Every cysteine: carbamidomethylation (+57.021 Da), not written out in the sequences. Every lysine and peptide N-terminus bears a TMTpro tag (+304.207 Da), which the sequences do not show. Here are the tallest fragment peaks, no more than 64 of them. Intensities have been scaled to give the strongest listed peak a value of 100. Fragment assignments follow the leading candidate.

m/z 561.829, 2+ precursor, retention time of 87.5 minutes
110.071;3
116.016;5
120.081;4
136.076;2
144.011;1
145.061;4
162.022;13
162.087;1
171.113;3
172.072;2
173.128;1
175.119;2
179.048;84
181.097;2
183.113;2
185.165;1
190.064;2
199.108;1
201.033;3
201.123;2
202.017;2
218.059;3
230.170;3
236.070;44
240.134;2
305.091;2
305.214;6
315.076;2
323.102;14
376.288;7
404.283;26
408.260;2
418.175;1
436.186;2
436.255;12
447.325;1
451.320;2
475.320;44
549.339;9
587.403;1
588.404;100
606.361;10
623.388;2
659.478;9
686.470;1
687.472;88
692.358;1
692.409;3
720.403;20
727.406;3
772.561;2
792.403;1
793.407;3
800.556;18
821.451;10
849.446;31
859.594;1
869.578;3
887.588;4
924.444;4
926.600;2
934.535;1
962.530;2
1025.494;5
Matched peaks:
* 179.048 = y1
* 236.070 = y2
* 323.102 = y3
* 436.186 = y4
* 404.283 = b1
* 475.320 = b2
* 588.404 = b3
* 687.472 = b4
* 800.556 = b5
* 887.588 = b6
* 218.059 = y2-H2O
* 305.091 = y3-H2O
* 418.175 = y4-H2O
* 869.578 = b6-H2O
* 926.600 = b7-H2O
* 376.288 = a1
* 447.325 = a2
* 659.478 = a4
* 772.561 = a5
* 859.594 = a6
* 145.061 = int SG
* 173.128 = int LS-CO
* 183.113 = int LS-H2O
* 201.123 = int LS
* 305.214 = intact tag
Best match: VALVLSGC
Assignment confidence: 0.99
Could also be: n/a
Modified residues: only the fixed ones
Theoretical neutral mass: 1121.6439 Da
Explained intensity: 73%
Cleavages seen: 7 of 7
Order not fixed by the main ion series: none

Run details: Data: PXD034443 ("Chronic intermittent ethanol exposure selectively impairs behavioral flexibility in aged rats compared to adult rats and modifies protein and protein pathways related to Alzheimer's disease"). The material is from Rattus norvegicus. Sample details: material: hippocampus; time: young adult (8 weeks old at start); tmt mix: ethanol gavage and water gavage rats; fraction: 14. Proteins were digested with trypsin. Acquisition was done on Q Exactive HF.